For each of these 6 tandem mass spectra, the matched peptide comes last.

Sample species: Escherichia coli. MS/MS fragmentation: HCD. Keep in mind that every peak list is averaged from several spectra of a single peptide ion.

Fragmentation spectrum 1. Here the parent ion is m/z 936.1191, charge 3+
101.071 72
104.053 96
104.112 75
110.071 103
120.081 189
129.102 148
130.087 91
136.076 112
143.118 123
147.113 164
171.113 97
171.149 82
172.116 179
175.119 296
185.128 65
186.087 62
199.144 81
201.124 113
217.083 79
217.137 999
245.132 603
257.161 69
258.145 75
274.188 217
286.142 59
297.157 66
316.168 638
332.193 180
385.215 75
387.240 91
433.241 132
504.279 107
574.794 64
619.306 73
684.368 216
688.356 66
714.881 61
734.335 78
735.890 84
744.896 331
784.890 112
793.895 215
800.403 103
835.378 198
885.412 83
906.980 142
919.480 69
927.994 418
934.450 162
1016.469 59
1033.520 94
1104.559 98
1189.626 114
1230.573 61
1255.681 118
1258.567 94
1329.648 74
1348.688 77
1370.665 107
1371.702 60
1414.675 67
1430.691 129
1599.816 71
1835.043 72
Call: MIAVTTTSGTGSEVTPFAVVTDDATGQK + a sodium ion in place of a proton (+21.982 Da) (site open)
Match probability: 0.99
Fragment ions: 101.071 -> immonium Q; 104.053 -> immonium M; 120.081 -> immonium F; 129.102 -> y1-H2O; 130.087 -> y1-NH3; 143.118 -> AV-CO internal; 147.113 -> y1; 171.113 -> AV internal; 171.149 -> VV-CO internal; 185.128 -> IA internal; 186.087 -> GQ internal; 199.144 -> VV internal; 201.124 -> VT internal; 217.083 -> TD internal; 217.137 -> a2; 245.132 -> b2; 257.161 -> y2-H2O; 258.145 -> y2-NH3; 316.168 -> b3; 332.193 -> y3; 433.241 -> y4; 504.279 -> y5; 619.306 -> y6; 734.335 -> y7; 835.378 -> y8; 885.412 -> y17-NH3^2; 934.450 -> y9; 1033.520 -> y10; 1104.559 -> y11; 1230.573 -> a13; 1258.567 -> b13; 1329.648 -> y27-NH3^2; 1348.688 -> y13

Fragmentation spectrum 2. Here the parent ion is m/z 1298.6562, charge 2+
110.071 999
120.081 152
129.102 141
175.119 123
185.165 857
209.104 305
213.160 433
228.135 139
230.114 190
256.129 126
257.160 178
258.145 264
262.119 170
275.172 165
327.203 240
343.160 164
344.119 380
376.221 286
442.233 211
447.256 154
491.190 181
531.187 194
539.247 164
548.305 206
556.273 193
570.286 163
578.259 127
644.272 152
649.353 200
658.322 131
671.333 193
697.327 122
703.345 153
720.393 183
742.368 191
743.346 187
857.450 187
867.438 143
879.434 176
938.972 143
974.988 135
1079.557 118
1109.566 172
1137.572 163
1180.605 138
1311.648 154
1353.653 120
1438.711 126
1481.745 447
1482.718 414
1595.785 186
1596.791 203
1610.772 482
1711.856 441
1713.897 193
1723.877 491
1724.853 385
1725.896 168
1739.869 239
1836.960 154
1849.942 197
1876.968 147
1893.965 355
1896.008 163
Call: VINDNFGIIEGLMTTVHATTATQK plus a sodium ion in place of a proton (+21.982 Da), site not determined
Match probability: 0.99
Fragment ions: 110.071 -> immonium H; 120.081 -> immonium F; 185.165 -> a2; 209.104 -> HA internal; 213.160 -> b2; 228.135 -> IN internal; 230.114 -> TQ internal; 262.119 -> NF internal; 327.203 -> b3; 343.160 -> IND internal; 344.119 -> NDN internal; 442.233 -> b4; 491.190 -> NDNF internal; 539.247 -> b5-NH3; 556.273 -> b5; 570.286 -> y5; 671.333 -> y6; 703.345 -> b6; 742.368 -> y7; 743.346 -> b7-NH3; 879.434 -> y8; 938.972 -> y18-NH3^2; 1079.557 -> y10; 1180.605 -> y11; 1311.648 -> y12; 1481.745 -> y14; 1610.772 -> y15; 1723.877 -> y16; 1724.853 -> y16+i; 1836.960 -> y17; 1876.968 -> y18-NH3; 1893.965 -> y18

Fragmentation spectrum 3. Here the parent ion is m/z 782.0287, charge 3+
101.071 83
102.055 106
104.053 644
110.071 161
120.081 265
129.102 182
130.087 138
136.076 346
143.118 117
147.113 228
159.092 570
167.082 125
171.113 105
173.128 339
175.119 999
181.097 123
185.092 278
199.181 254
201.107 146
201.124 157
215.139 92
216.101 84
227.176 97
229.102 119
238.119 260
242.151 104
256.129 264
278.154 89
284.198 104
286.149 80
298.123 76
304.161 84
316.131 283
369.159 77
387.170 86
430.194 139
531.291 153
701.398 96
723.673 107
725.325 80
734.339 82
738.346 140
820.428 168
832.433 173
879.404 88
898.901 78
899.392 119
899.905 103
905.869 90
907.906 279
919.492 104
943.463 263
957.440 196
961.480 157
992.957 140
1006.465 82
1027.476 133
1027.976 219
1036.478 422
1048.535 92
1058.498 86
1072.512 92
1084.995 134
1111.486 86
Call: MPSAVGYQPTLAEEMGVLQER + a potassium ion in place of a proton (+37.956 Da) (site open)
Match probability: 0.90
Fragment ions: 101.071 -> immonium Q; 102.055 -> immonium E; 104.053 -> immonium M; 136.076 -> immonium Y; 175.119 -> y1; 201.107 -> a2; 229.102 -> b2; 238.119 -> PSA-H2O internal; 256.129 -> PSA internal; 286.149 -> y2-H2O; 298.123 -> b3-H2O; 304.161 -> y2; 316.131 -> b3; 369.159 -> b4-H2O; 387.170 -> b4; 701.398 -> y6; 738.346 -> y20^3; 832.433 -> y7; 943.463 -> y8-H2O; 961.480 -> y8; 1006.465 -> y18-NH3^2; 1058.498 -> y19^2

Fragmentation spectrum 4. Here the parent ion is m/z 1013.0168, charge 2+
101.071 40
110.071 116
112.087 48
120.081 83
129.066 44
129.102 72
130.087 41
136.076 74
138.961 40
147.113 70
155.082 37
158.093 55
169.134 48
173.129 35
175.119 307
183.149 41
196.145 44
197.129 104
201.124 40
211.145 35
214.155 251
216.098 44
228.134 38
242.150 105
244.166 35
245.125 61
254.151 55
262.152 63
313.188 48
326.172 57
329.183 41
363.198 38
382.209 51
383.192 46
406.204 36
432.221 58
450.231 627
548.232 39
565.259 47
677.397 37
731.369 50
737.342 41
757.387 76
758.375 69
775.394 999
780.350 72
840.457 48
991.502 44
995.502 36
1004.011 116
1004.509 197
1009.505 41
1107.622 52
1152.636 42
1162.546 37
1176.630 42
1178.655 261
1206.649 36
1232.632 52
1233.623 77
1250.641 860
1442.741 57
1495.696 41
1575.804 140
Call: QIASLGIYPAVDPLDSTSR with a sodium ion in place of a proton (+21.982 Da); the site is not settled
Match probability: 0.90
Fragment ions: 101.071 -> a1; 112.087 -> immonium R-NH3; 136.076 -> immonium Y; 158.093 -> y1-NH3; 173.129 -> SL-CO internal; 175.119 -> y1; 183.149 -> PL-CO internal; 201.124 -> SL internal; 211.145 -> PL internal; 214.155 -> a2; 242.150 -> b2; 245.125 -> y2-NH3; 262.152 -> y2; 313.188 -> b3; 326.172 -> PLD internal; 329.183 -> ASLG internal; 363.198 -> y3; 382.209 -> b4-H2O; 383.192 -> b4-NH3; 432.221 -> y4-H2O; 450.231 -> y4; 548.232 -> y5-NH3; 565.259 -> y5; 757.387 -> y7-H2O; 758.375 -> y7-NH3; 775.394 -> y7; 1004.011 -> p-H2O^2; 1004.509 -> p-NH3^2; 1162.546 -> y11-NH3; 1232.632 -> b12-H2O; 1233.623 -> b12-NH3; 1250.641 -> b12; 1495.696 -> y14-NH3; 1575.804 -> b15

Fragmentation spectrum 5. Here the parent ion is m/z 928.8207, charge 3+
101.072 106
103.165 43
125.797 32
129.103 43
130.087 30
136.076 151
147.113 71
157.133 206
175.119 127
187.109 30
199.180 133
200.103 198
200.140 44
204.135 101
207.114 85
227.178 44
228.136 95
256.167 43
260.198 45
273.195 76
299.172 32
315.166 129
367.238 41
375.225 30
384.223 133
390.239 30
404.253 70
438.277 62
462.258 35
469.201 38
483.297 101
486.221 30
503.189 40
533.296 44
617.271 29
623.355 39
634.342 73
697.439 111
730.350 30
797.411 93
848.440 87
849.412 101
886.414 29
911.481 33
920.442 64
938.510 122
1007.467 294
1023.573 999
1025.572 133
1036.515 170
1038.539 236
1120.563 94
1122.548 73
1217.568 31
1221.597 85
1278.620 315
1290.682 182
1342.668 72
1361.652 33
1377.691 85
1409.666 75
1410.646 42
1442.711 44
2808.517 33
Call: ALSVPCSDSK(me2+8)AIAQVGTISANSDETVGK
Match probability: 0.90
Fragment ions: 101.072 -> immonium Q; 129.103 -> y1-H2O; 130.087 -> y1-NH3; 147.113 -> y1; 157.133 -> a2; 187.109 -> y2-NH3; 204.135 -> y2; 256.167 -> AIA internal; 299.172 -> AQV internal; 367.238 -> DSK(me2+8) internal; 384.223 -> AIAQ internal; 404.253 -> y4; 438.277 -> DSK(me2+8)A internal; 533.296 -> y5; 849.412 -> y8; 920.442 -> y9; 1007.467 -> y10; 1025.572 -> b21^2; 1120.563 -> y11; 1221.597 -> y12; 1278.620 -> y13; 1377.691 -> y14

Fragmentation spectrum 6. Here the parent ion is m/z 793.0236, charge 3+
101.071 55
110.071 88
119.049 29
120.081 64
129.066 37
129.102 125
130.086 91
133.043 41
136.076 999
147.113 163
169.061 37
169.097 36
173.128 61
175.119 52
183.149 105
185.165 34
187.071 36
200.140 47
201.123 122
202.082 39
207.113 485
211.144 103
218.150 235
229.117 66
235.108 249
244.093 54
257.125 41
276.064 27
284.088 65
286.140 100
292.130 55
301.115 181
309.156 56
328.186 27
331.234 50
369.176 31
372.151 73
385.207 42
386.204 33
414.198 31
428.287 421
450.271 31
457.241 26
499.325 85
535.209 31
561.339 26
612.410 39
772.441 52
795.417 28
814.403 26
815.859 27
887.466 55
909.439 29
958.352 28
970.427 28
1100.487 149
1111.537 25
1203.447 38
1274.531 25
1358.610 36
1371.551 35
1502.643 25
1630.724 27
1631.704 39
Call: YAGQDIVSNASC(cam)TTNC(ph)LAPLAK
Match probability: 0.99
Fragment ions: 101.071 -> immonium Q; 129.066 -> AG internal; 129.102 -> y1-H2O; 130.086 -> y1-NH3; 133.043 -> immonium C(cam); 136.076 -> immonium Y; 147.113 -> y1; 169.097 -> AP internal; 183.149 -> PL-CO internal; 200.140 -> y2-H2O; 201.123 -> y2-NH3; 202.082 -> SN internal; 207.113 -> a2; 211.144 -> PL internal; 218.150 -> y2; 229.117 -> DI internal; 235.108 -> b2; 244.093 -> QD internal; 257.125 -> AGQ internal; 292.130 -> b3; 301.115 -> GQD internal; 328.186 -> DIV internal; 331.234 -> y3; 372.151 -> AGQD internal; 414.198 -> GQDI internal; 428.287 -> y4; 499.325 -> y5; 535.209 -> b5; 612.410 -> y6; 815.859 -> y15^2; 909.439 -> y8; 970.427 -> y18-H2O^2; 1111.537 -> y10